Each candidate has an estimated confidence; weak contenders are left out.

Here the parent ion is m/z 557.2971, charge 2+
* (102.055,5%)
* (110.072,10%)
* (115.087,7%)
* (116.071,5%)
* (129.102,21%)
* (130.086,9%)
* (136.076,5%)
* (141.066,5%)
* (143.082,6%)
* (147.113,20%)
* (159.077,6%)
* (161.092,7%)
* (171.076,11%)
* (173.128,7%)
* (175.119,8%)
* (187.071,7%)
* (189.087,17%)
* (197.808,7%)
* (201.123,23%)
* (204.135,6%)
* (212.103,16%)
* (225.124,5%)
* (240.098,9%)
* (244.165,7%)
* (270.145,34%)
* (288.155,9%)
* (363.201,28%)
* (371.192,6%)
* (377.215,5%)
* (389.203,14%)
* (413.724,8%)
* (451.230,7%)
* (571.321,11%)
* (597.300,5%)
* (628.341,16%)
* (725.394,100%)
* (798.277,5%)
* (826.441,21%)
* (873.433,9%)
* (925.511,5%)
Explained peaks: y1 = 147.113, y5 = 571.321, y6 = 628.341, y7 = 725.394, y7^2 = 363.201, y8 = 826.441, y8^2 = 413.724, y9 = 925.511, b2 = 189.087, b3 = 288.155, b4 = 389.203, y1-H2O = 129.102, y1-NH3 = 130.086, b2-H2O = 171.076, b3-H2O = 270.145, b4-H2O = 371.192, a2 = 161.092, int TV-CO = 173.128, int TV = 201.123, int PGPAQ = 451.230
Best hit: STVTPGPAQQK
How sure: 99%
Modifications: none
Molecular formula: C47H80N14O17
Bond coverage: 6 of 10
Source protein: Small proline-rich protein 3 (SPRR3, Q9UBC9)
Position in protein: 155-165
Species: Homo sapiens
Residues the ladder does not order: S1-T2, P7-Q10

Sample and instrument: This sample is of Homo sapiens origin. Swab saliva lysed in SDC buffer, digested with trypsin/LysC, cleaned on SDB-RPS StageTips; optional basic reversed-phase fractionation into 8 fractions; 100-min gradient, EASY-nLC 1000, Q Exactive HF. Fragmentation by HCD.